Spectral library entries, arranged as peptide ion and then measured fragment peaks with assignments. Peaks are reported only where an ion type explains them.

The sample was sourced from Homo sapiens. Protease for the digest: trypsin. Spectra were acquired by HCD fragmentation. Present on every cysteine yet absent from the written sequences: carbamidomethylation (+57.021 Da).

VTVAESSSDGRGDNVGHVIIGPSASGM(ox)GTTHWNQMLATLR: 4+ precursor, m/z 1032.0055
[110.071]=111 [H immonium]
[173.129]=21 [a(2)]
[175.119]=38 [y(1)]
[183.113]=31 [b(2)-18]
[201.124]=46 [b(2)]
[282.181]=140 [b(3)-18]
[288.204]=36 [y(2)]
[300.193]=23 [b(3)]
[371.226]=22 [b(4)]
[389.253]=45 [y(3)]
[460.288]=85 [y(4)]
[704.413]=41 [y(6)]
[825.873]=32 [b(17)-18^2+]
[832.476]=36 [y(7)]
[834.883]=999 [b(17)^2+]
[866.932]=35 [y(15)^2+]
[875.916]=41 [b(18)-17^2+]
[876.397]=49 [b(9)]
[884.420]=982 [b(18)^2+]
[932.456]=38 [b(19)-17^2+]
[940.961]=666 [b(19)^2+]
[946.512]=125 [y(8)]
[988.492]=33 [b(20)-18^2+]
[997.506]=529 [b(20)^2+]
[1005.996]=102 [y(19)-64^2+]
[1016.010]=136 [precursor-64^4+]
[1016.255]=491 [precursor-64^4+ isotope]
[1016.507]=483 [precursor-64^4+ 2nd isotope]
[1026.017]=251 [b(21)^2+]
[1027.750]=247 [precursor-17^4+]
[1028.004]=285 [precursor-17^4+ isotope]
[1034.512]=202 [y(20)-64^2+]
[1037.997]=358 [y(19)^2+]
[1038.494]=521 [y(19)^2+ isotope]
[1066.511]=525 [y(20)^2+]
[1067.008]=776 [y(20)^2+ isotope]
[1083.864]=54 [y(31)^3+]
[1091.049]=53 [y(21)-64^2+]
[1091.556]=119 [y(21)-64^2+ isotope]
[1123.058]=286 [y(21)^2+]
[1123.551]=568 [y(21)^2+ isotope]
[1132.598]=122 [y(9)]
[1147.592]=124 [y(22)-64^2+]
[1179.595]=376 [y(22)^2+]
[1197.135]=43 [y(23)-64^2+]
[1209.255]=91 [y(35)^3+]
[1229.134]=101 [y(23)^2+]
[1261.566]=47 [b(13)]
[1269.669]=91 [y(10)]
[1474.680]=120 [b(15)]
[1531.706]=201 [b(16)]
Probability: 0.99